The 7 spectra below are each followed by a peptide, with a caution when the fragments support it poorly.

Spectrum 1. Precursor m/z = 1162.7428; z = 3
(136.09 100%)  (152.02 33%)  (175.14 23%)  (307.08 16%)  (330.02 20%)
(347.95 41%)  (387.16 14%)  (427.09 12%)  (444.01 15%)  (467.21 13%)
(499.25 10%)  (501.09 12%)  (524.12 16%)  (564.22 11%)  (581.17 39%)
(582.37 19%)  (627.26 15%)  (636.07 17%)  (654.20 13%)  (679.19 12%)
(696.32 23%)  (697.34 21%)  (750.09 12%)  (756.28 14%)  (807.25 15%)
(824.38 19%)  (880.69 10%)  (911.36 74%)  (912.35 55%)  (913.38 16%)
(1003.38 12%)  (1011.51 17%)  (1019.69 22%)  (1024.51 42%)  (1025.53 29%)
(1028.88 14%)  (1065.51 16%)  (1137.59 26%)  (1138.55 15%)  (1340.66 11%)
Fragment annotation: no assignments
Peptide candidates: unassigned
Measured neutral mass: 3485.207 Da

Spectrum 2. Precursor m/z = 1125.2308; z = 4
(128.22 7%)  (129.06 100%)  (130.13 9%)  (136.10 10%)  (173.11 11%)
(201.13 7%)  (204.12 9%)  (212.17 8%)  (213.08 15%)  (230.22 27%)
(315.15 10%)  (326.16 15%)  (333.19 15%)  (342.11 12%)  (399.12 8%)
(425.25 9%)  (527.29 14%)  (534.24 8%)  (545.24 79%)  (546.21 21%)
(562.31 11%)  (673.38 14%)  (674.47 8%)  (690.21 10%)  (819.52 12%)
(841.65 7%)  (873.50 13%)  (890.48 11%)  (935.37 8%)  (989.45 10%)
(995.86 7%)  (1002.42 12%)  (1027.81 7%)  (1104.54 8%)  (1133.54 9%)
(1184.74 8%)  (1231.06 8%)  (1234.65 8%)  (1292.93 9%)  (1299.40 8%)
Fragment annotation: no assignments
Peptide candidates: unknown
Measured neutral mass: 4496.894 Da

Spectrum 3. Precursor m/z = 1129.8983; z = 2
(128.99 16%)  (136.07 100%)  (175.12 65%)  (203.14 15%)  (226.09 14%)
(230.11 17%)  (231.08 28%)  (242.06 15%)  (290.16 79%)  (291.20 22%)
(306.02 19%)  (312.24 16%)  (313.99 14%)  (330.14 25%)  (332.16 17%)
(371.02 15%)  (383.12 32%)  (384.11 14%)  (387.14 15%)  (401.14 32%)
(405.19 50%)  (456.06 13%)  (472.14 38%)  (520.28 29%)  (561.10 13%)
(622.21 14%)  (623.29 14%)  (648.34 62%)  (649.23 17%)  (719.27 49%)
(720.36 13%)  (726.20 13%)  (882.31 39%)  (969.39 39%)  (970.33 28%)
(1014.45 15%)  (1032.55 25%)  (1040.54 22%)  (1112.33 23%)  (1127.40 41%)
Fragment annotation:
  175.12 y1 +R
  290.16 y2 +D
  405.19 y3 +D
  520.28 y4 +D
  719.27 y7 +AGA
  882.31 y8 +Y
  969.39 y9 +S
  1040.54 y10 +A
  1127.40 y11 +S
  231.08 b2 +DD
  332.16 b3 +T
  561.10 b6 +SAA
  387.14 y3-H2O
  313.99 b3-H2O
  401.14 b4-H2O
  472.14 b5-H2O
  203.14 a2
  648.34 y6 or b7
  136.07 Y immonium
  720.36 y7 isotope
  970.33 y9 isotope
Peptide candidates:
#1 DDTSAASS[+79.9663]DSDSASYAGADDDR - 0.30
#2 DDTSAASSDS[+79.9663]DSASYAGADDDR - 0.25
#3 DDTSAAS[+79.9663]SDSDSASYAGADDDR - 0.25
#4 DDTS[+79.9663]AASSDSDSASYAGADDDR - 0.10
The peaks do not settle the modification site.
Measured neutral mass: 2257.782 Da

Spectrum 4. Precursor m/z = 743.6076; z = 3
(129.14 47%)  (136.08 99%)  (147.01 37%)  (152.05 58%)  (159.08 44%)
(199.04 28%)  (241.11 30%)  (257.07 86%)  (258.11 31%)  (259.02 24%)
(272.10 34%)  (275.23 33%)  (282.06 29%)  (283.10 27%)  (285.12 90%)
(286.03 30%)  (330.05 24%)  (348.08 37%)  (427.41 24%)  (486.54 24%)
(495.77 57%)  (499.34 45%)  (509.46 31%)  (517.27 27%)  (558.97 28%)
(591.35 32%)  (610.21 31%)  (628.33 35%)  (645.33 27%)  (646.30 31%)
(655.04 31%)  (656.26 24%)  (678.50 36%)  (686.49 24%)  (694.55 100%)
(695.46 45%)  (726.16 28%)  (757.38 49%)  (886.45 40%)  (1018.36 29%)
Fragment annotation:
  147.01 y1 +K
  275.23 y2 +K
  499.34 y4 +SH
  628.33 y5 +E
  757.38 y6 +E
  886.45 y7 +E
  285.12 b2 +HF
  129.14 y1-H2O
  517.27 b4-H3PO4
  558.97 b9-H3PO4++
  257.07 a2
  136.08 Y immonium
Peptide candidates:
#1 HFYS[+79.9663]SSES[+79.9663]EEEEESHKK - 0.60
#2 HFYSS[+79.9663]SES[+79.9663]EEEEESHKK - 0.10
#3 HFYS[+79.9663]S[+79.9663]SESEEEEESHKK - 0.10
#4 HFYS[+79.9663]SS[+79.9663]ESEEEEESHKK - 0.05
The peaks do not settle the modification site.
Measured neutral mass: 2227.801 Da

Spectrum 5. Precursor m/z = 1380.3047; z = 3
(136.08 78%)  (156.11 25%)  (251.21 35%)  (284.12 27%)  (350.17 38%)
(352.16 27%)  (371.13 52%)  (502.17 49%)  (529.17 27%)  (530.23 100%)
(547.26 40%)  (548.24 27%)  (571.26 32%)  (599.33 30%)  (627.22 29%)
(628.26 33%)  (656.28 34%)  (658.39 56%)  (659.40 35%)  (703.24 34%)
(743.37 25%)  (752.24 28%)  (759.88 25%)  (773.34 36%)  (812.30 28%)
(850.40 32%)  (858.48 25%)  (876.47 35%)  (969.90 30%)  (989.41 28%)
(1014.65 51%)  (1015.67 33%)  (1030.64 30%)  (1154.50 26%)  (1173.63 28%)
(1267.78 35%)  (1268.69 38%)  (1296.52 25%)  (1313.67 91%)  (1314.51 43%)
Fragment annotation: no assignments
Peptide candidates: none found
Measured neutral mass: 4137.892 Da

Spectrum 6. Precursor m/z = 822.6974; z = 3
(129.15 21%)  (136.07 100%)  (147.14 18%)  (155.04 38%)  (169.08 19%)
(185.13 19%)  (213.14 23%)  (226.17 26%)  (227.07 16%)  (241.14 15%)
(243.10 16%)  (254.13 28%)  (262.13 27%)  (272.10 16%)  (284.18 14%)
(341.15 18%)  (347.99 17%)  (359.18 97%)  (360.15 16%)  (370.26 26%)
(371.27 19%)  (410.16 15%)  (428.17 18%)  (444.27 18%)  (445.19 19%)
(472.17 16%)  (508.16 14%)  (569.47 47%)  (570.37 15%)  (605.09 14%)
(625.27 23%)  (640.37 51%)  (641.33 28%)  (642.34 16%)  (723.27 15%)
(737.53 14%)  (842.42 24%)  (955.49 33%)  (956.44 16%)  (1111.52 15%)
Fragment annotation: no assignments
Peptide candidates: none found
Measured neutral mass: 2465.070 Da

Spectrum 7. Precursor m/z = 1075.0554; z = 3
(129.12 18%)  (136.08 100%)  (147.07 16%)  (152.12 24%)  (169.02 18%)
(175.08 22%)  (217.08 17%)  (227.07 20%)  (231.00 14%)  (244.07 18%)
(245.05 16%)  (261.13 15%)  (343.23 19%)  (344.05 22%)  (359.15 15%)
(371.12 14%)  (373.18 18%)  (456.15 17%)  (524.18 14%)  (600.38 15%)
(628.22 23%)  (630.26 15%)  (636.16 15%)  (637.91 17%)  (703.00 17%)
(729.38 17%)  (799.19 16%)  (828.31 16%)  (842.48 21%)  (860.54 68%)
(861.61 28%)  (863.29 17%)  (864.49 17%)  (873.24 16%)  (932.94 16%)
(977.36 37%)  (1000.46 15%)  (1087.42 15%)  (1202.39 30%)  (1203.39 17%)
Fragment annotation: no assignments
Peptide candidates: not identified
Measured neutral mass: 3222.144 Da

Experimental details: The origin of the sample is Mus musculus. Instrument | Orbitrap Fusion Lumos. Fragment tolerance: 0.5 m/z.